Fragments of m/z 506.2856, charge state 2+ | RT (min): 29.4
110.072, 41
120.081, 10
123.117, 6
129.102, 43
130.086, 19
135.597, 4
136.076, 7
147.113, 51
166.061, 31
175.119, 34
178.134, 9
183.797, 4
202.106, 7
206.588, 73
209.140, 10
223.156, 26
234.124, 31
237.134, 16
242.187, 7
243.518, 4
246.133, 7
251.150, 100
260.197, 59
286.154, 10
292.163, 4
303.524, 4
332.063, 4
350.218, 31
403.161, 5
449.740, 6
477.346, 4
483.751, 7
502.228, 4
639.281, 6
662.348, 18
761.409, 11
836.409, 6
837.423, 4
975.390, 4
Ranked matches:
#1 LHVWTDLK (0.99)
Monoisotopic mass: 1010.5549 Da
Mass error: +1.7 ppm
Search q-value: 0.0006
Protein match: S-layer protein (PFDSM3638_07005, A0A5C0XQN4)
Location: 381-388
Taxon: Pyrococcus furiosus
Neutral mass: 1010.557 Da
Ion assignments: immonium H (110.072), y(1)-H2O (129.102), y(1)-NH3 (130.086), y(1) (147.113), int. HV-CO (209.140), a(2) (223.156), int. HV (237.134), y(2)-H2O (242.187), b(2) (251.150), y(2) (260.197), int. VW (286.154), b(3) (350.218), int. WTD (403.161), y(7)^2+ (449.740), int. VWTD (502.228), y(5) (662.348), y(6) (761.409)

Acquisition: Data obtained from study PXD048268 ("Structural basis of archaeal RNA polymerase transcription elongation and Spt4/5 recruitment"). The analysed material came from Pyrococcus furiosus. Sample conditions: strain: HisOnly; material: His-tag affinity eluate from cell lysate; genotype: plasmid expressing 6xHis-tag only; treatment: pulldown bait: His-tag only (control); time: 12 hours growth; medium: half-strength SME with yeast extract, peptone, pyruvate; setting: 95 °C, anaerobic. Cleaved with trypsin. Spectrometer: Q Exactive HF.